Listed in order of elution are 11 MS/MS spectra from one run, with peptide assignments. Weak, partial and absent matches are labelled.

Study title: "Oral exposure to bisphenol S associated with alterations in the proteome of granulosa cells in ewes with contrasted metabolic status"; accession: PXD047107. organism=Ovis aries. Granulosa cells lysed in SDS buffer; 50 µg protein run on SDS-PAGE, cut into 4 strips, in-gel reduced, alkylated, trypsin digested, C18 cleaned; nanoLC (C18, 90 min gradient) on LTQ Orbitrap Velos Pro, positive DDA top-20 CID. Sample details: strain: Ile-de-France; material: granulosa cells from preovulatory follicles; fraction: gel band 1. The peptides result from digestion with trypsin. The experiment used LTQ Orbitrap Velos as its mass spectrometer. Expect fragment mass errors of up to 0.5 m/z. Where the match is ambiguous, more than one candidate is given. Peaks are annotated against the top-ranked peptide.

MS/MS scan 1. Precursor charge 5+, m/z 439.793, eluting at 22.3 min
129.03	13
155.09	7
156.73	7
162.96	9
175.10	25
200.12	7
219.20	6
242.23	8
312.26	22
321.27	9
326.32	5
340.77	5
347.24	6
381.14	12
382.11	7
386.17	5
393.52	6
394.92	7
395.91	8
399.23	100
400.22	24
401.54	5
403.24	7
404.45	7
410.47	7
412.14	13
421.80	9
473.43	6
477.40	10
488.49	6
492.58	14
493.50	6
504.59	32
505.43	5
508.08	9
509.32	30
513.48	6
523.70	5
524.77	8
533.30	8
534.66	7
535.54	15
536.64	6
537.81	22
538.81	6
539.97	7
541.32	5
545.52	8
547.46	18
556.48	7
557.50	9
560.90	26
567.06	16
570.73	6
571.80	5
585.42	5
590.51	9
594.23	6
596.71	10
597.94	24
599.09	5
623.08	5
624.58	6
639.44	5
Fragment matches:
175.10 y1 +R
312.26 y2 +H
399.23 y3 +S
585.42 y5 +SV
381.14 y3-18
219.20 a2
509.32 b4-18 or b9^2+
537.81 b10^2+ or b15^3+
400.22 y3 isotope
Proposed sequence: M[+15.9949]VLENFGGDGHARGDSVSHR plus a calcium ion in place of two protons (+37.947 Da), site not determined, tentative, 40%

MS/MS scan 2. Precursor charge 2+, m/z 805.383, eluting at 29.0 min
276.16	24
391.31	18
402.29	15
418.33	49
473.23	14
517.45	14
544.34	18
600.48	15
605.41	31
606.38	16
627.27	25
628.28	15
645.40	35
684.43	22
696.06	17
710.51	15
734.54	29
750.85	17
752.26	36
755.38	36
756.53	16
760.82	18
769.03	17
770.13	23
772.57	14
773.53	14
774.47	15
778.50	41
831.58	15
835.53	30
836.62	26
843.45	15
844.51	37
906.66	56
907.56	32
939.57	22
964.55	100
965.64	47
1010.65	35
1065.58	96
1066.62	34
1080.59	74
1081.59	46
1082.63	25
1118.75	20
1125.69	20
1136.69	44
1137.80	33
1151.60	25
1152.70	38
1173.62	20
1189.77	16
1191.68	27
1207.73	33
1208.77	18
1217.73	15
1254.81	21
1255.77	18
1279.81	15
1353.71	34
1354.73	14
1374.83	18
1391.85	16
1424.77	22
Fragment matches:
418.33 y4
517.45 y5 +V
778.50 y7 +C[+57.0215]T
907.56 y8 +E
964.55 y9 +G
1065.58 y10 +T
1136.69 y11 +A
1207.73 y12 +A
402.29 b4
473.23 b5 +A
544.34 b6 +A
645.40 b7 +T
831.58 b9 +GE
1191.68 b12 +C[+57.0215]TV
1391.85 b14 +TV
600.48 y6-18
627.27 b7-18
684.43 b8-18
1173.62 b12-18
965.64 y9 isotope
1066.62 y10 isotope
1137.80 y11 isotope
1208.77 y12 isotope
Proposed sequence: DSAQAATGEC[+57.0215]TVTVAK as its M+1 isotope, confident, 99%
Modified residues: carbamidomethylation on C10
Chemical formula: C64H109N19O27S
Share of listed intensity explained: 43%
Cleavages seen: 9 of 15

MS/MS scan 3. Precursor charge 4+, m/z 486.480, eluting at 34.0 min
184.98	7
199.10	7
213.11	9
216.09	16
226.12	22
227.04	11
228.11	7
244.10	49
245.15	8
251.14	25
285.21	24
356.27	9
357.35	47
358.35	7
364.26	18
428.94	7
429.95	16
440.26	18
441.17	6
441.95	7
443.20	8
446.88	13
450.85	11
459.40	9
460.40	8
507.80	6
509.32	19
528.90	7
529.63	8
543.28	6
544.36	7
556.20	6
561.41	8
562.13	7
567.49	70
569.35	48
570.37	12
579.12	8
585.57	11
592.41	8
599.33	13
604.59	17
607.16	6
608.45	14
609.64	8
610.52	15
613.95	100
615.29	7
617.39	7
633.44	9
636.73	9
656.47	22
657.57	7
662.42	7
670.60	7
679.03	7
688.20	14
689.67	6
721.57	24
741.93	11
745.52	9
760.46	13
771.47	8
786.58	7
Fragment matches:
357.35 y3 +LPK
569.35 y5 +PD
285.21 y5^2+
656.47 y6 +S
771.47 y7 +D
507.80 y9^2+ +KD
633.44 y11^2+ +NH
610.52 y15^3+
688.20 b11^2+
216.09 a2
226.12 b2-18 or y2-18
244.10 y2 or b2
529.63 b8^2+ or b13^3+
567.49 y14^3+ or b14^3+
358.35 y3 isotope
570.37 y5 isotope
657.57 y6 isotope
Proposed sequence: NEC[+71.0371]FLNHKDDSPDLPK, tentative, 60%

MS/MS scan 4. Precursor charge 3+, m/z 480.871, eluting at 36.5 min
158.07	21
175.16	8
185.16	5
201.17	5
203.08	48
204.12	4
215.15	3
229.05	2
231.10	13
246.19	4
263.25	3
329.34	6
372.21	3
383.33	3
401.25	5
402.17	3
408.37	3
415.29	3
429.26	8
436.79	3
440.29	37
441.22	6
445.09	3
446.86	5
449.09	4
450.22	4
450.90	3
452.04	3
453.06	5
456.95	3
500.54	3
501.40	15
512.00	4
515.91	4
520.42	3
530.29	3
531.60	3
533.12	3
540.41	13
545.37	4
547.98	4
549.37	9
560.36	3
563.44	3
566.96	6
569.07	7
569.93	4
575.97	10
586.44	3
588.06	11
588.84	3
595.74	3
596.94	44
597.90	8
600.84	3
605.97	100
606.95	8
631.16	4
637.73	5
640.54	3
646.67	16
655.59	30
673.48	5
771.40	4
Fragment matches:
175.16 y1 +R
246.19 y2 +A
383.33 y3 +H
440.29 y4 +G
549.37 y10^2+
605.97 y11^2+ +L
655.59 y12^2+ +V
231.10 b2 +MV
501.40 b9^2+
158.07 y1-17
540.41 y10-18^2+
596.94 y11-18^2+
203.08 a2
646.67 y12-18^2+ or y12-17^2+
441.22 y4 isotope
Proposed sequence: MVLENFGGDGHAR with a calcium ion in place of two protons (+37.947 Da) (unlocalised), fairly confident, 90%

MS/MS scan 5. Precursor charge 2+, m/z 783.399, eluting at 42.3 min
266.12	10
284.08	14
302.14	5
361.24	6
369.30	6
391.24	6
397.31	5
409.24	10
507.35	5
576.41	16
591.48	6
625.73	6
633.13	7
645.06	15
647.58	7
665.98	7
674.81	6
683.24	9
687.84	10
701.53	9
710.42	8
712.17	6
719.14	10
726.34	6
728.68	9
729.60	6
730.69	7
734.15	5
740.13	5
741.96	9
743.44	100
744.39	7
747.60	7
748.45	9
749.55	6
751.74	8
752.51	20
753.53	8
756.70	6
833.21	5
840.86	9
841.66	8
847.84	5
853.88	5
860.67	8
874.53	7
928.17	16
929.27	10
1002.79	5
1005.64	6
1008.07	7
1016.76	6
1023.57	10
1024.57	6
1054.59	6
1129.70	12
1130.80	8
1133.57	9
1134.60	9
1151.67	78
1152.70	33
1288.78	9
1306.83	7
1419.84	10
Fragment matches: none made
Proposed sequence: no reliable match

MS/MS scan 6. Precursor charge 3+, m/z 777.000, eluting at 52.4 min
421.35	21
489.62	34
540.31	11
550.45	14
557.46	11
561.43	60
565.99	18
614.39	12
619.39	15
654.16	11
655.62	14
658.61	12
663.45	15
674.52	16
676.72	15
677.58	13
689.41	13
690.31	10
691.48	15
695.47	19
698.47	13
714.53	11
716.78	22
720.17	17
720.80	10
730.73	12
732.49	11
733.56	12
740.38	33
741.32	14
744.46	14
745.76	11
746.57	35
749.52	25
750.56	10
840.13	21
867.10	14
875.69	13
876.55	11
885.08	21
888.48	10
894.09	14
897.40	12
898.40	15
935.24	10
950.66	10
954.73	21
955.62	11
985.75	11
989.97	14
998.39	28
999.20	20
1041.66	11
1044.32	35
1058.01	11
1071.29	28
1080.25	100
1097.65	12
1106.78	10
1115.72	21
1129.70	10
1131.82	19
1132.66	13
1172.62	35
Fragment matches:
561.43 y5
1080.25 y18^2+
1115.72 y19^2+ +A
421.35 b4
689.41 b6 +D[+37.9469]D
746.57 b7 +G
885.08 b15^2+
950.66 y8-17
Proposed sequence: VAYSDDGVTWTEYKDPETSK and a calcium ion in place of two protons (+37.947 Da), position not fixed by the fragments, tentative, 40%

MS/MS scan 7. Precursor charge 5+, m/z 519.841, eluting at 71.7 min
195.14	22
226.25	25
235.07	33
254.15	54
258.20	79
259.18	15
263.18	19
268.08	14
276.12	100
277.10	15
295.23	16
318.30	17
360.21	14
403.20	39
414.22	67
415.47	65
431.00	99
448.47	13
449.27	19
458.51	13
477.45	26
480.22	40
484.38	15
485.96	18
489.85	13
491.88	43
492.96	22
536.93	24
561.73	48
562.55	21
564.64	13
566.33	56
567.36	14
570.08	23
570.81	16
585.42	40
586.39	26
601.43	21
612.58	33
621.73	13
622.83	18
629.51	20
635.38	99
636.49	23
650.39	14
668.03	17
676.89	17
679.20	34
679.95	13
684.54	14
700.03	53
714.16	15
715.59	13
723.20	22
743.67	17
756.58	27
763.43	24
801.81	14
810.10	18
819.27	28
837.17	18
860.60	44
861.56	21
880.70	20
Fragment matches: none made
Proposed sequence: no peptide assigned

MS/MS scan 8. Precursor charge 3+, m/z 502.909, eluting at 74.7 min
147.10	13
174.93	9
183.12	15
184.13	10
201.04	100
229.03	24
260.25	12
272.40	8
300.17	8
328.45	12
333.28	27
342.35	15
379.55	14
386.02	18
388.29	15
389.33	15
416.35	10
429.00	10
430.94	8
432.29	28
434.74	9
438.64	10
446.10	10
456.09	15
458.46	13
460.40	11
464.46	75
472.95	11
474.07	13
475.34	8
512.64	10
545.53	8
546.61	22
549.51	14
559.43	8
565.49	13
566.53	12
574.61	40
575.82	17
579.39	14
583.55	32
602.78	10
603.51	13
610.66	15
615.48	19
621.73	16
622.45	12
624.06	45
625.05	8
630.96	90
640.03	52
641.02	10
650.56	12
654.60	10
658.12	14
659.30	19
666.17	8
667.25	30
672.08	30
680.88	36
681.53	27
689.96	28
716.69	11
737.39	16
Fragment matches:
147.10 y1 +K
260.25 y2 +L
464.46 y4 +GF
579.39 y5 +D
737.39 y7 +SA
583.55 y10^2+ +FKD[+37.9469]
640.03 y11^2+ +L
229.03 b2 +DL
342.35 b3 +L
386.02 b6^2+ +FKD[+37.9469]
624.06 b11^2+
680.88 b12^2+ +L
300.17 b5-18^2+
201.04 a2
389.33 y3-18 or y10^3+
Proposed sequence: DLLFKDSADGFLK with a calcium ion in place of two protons (+37.947 Da); the site is not settled, fairly confident, 90%

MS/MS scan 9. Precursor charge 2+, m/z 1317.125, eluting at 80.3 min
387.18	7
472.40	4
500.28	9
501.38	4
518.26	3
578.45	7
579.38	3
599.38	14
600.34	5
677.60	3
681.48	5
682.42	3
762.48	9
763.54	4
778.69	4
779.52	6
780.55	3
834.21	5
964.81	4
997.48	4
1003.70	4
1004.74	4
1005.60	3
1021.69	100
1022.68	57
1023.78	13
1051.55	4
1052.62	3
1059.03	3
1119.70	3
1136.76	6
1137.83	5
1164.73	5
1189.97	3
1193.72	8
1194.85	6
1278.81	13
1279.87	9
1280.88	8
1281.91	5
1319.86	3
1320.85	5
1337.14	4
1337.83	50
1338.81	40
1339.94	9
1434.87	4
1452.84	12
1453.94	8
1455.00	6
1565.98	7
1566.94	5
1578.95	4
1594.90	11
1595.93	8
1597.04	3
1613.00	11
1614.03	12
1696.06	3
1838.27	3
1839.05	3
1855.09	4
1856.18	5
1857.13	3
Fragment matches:
578.45 y4
677.60 y5 +V
778.69 y6 +T
964.81 y7 +W
1021.69 y8 +G
1136.76 y9 +N[+0.9840]
1193.72 y10 +G
1337.83 y12 +GS
1452.84 y13 +D
1565.98 y14 +I
1855.09 y16 +C[+57.0215]E
779.52 b6
1613.00 b14
1003.70 y8-18
1004.74 y8-17
1119.70 y9-17
1319.86 y12-18
1320.85 y12-17
1434.87 y13-18
387.18 b3-17
500.28 b4-17
599.38 b5-17
762.48 b6-17
1051.55 b8-17
1164.73 b9-17
1278.81 b10-18
1594.90 b14-18
579.38 y4 isotope
600.34 b5-17 isotope
763.54 b6-17 isotope
780.55 b6 isotope
1005.60 y8-17 isotope
1022.68 y8 isotope
1052.62 b8-17 isotope
1137.83 y9 isotope
1194.85 y10 isotope
1279.87 b10-18 isotope
1338.81 y12 isotope
1453.94 y13 isotope
1566.94 y14 isotope
1595.93 b14-18 isotope
1614.03 b14 isotope
Proposed sequence: QQFLVYC[+57.0215]EIDGSGN[+0.9840]GWTVFQKR, confident, 99%
Modified residues: carbamidomethylation on C7 and deamidation on N14
Chemical formula: C118H173N31O36S
Share of listed intensity explained: 83%
Cleavages seen: 11 of 21

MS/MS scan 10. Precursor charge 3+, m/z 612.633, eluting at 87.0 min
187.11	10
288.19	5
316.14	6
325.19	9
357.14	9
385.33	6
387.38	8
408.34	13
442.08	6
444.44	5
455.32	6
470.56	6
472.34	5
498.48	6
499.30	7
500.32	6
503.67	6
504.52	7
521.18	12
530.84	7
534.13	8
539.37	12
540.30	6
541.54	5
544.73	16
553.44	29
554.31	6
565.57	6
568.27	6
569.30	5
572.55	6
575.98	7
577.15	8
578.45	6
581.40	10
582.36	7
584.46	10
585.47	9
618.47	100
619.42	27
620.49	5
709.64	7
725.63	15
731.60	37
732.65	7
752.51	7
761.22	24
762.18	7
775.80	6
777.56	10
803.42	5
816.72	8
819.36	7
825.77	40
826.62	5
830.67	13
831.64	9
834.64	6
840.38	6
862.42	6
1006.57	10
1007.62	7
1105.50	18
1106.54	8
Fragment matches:
408.34 y3 +NFK
521.18 y4 +I
618.47 y5 +P
731.60 y6 +L
830.67 y7 +V
725.63 y12^2+
761.22 y13^2+ +A
825.77 y14^2+ +E
187.11 b2 +DA
316.14 b3 +E
387.38 b4 +A
1006.57 b9
1105.50 b10 +V
553.44 b10^2+
288.19 a3
619.42 y5 isotope
732.65 y6 isotope
1007.62 b9 isotope
1106.54 b10 isotope
Proposed sequence: DAEAFYASEVLPINFK and a sodium ion in place of a proton (+21.982 Da), position not fixed by the fragments, fairly confident, 90%
Source protein: Uncharacterized protein (A0AC11BDH1)

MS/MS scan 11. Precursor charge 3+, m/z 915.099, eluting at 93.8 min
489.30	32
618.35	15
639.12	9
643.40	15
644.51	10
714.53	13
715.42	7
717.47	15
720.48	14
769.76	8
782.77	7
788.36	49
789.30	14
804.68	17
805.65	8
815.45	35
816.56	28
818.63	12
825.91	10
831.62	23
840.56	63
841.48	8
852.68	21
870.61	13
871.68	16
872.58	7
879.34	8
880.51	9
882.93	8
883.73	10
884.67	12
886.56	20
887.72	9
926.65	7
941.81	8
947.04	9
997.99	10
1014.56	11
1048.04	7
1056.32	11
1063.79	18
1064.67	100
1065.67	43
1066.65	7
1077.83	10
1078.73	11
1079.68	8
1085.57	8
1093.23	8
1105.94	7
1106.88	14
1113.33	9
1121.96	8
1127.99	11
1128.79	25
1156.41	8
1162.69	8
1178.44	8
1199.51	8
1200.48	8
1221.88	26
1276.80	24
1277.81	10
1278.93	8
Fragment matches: none made
Proposed sequence: unassigned